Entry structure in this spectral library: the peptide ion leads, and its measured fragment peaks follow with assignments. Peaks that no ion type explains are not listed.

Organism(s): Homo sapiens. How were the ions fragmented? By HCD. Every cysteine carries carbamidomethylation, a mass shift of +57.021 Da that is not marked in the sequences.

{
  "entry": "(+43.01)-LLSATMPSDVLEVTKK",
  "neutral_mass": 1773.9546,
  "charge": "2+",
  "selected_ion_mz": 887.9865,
  "peak_mz": [1505.787,1418.755,1347.721,1246.671,1115.631,1097.615,1018.576,931.549,816.520,717.449,641.314,623.840,604.368,558.318,529.298,511.287,475.322,428.250,410.240,399.187,376.256,373.208,357.213,339.203,329.219,302.135,300.119,275.208,270.181,260.124,242.186,242.113,230.150,201.123,173.092,157.097,147.113,129.102],
  "RelativeIntensity": [126,119,290,187,999,67,110,51,127,134,318,42,153,112,149,361,135,107,444,179,104,69,283,535,55,44,130,43,579,154,60,138,104,64,35,558,83,384],
  "assignment": ["y14","y13","y12","y11","y10","y10-H2O","y9","y8","y7","y6","PSDVLE internal","y11++","y5","y10++","b5","b5-H2O","y4","b4","b4-H2O","PSDV internal","y3","LSAT internal","b3","b3-H2O","a3","SDV internal","PSD internal","y2","b2","SAT internal","a2","SAT-H2O internal","TK internal","LS internal","AT internal","b1","y1","a1"]
}
Est. probability: 0.99

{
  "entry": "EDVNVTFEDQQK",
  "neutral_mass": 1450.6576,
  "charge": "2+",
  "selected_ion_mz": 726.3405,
  "peak_mz": [1108.533,994.485,977.453,976.476,895.417,878.388,877.405,805.382,794.371,647.301,557.260,539.249,529.264,518.259,458.190,441.167,440.181,428.218,403.232,386.206,385.220,378.170,373.136,344.146,329.147,326.136,313.187,275.172,258.146,257.161,245.078,227.067,217.083,215.104,214.120,201.125,187.109,186.124,147.114,130.087,129.103,120.081],
  "RelativeIntensity": [250,249,24,28,999,46,31,65,419,203,87,125,55,179,153,62,138,23,64,89,55,22,23,110,101,131,23,30,85,26,393,163,58,21,240,19,30,126,77,29,144,25],
  "assignment": ["y9","y8","y8-NH3","y8-H2O","y7","y7-NH3","y7-H2O","b7","y6","y5","b5","b5-H2O","a5","y4","b4","b4-NH3","b4-H2O","DVNV internal","y3","y3-NH3","y3-H2O","TFE internal","EDQ internal","b3","DVN internal","b3-H2O","VNV internal","y2","y2-NH3","y2-H2O","b2","b2-H2O","a2","DV internal","VN internal","VT internal","DV-CO internal","VN-CO internal","y1","y1-NH3","y1-H2O","F immonium"]
}
Est. probability: 0.99

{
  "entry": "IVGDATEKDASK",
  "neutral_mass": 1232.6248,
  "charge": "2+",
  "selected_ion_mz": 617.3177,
  "peak_mz": [1021.473,964.456,929.453,849.426,831.418,778.389,677.344,659.327,560.775,551.768,548.301,530.287,511.241,502.233,482.729,425.215,420.209,416.209,402.198,389.700,315.163,305.180,272.123,244.127,244.092,234.143,216.133,213.158,185.164,147.112,130.086,129.102],
  "RelativeIntensity": [999,35,62,205,31,184,90,22,227,32,149,34,319,27,26,79,94,18,36,27,25,172,36,17,36,61,15,232,845,78,37,152],
  "assignment": ["y10","y9","b9","y8","y8-H2O","y7","y6","y6-H2O","y11++","y11-H2O++","y5","y5-H2O","y10++","y10-H2O++","y9++","y8++","y4","y8-H2O++","y4-H2O","y7++","KDA internal","y3","VGD internal","KD internal","GDA internal","y2","y2-H2O","b2","a2","y1","y1-NH3","y1-H2O"]
}
Est. probability: 0.99

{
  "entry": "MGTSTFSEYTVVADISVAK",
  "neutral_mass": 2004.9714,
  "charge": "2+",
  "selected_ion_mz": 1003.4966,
  "peak_mz": [1716.864,1629.841,1528.796,1381.727,1294.694,1276.691,1204.523,1186.517,1165.651,1148.620,1087.442,994.977,994.489,901.539,841.335,823.326,802.471,703.402,694.289,632.363,625.266,607.257,517.337,478.202,460.188,404.252,377.151,359.139,317.219,290.117,218.151,201.124,189.088,189.070,171.077,159.077,147.114,136.076,130.087,129.103,120.082],
  "RelativeIntensity": [63,188,504,999,472,59,69,74,827,68,110,90,100,577,102,124,862,673,75,359,104,191,421,87,215,548,69,210,128,280,281,107,57,147,120,65,149,134,77,203,144],
  "assignment": ["y16","y15","y14","y13","y12","y12-H2O","b11","b11-H2O","y11","y11-NH3","b10-H2O","parent-NH3++","parent-H2O++","y9","b8","b8-H2O","y8","y7","b7-H2O","y6","b6","b6-H2O","y5","b5","b5-H2O","y4","b4","b4-H2O","y3","b3","y2","y2-NH3","TS internal","b2","TS-H2O internal","GT internal","y1","Y immonium","y1-NH3","y1-H2O","F immonium"]
}
Est. probability: 0.99